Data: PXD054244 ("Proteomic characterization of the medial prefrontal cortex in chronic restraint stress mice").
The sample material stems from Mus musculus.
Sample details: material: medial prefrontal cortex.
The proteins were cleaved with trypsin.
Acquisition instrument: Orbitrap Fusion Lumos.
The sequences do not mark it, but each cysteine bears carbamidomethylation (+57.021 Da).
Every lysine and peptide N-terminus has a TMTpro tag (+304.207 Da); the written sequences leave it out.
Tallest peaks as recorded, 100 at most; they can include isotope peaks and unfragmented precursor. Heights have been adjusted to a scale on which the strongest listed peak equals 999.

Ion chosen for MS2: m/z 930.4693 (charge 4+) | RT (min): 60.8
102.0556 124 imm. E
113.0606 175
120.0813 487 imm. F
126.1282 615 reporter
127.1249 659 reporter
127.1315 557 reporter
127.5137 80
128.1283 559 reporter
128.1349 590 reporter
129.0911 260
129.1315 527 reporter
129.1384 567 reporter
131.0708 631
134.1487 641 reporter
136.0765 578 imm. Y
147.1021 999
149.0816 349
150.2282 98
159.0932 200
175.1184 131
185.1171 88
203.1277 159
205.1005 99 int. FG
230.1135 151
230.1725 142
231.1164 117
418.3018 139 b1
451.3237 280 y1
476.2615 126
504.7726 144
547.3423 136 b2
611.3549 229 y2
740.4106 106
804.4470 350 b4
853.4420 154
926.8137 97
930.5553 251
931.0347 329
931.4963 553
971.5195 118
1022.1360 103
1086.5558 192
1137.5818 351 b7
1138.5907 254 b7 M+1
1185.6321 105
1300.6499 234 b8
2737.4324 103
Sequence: LEQEFGEYFTAIVQGDTLEDIYNQCK
P(correct): 90%
Formula: C154[13C]14H254N34[15N]4O54S | Theoretical neutral mass: 3717.8369 Da | Mass error: +3.0 ppm | Source protein: Disks large homolog 2 (Dlg2, Q91XM9) | Taxon: Mus musculus | Measured neutral mass: 3717.848 Da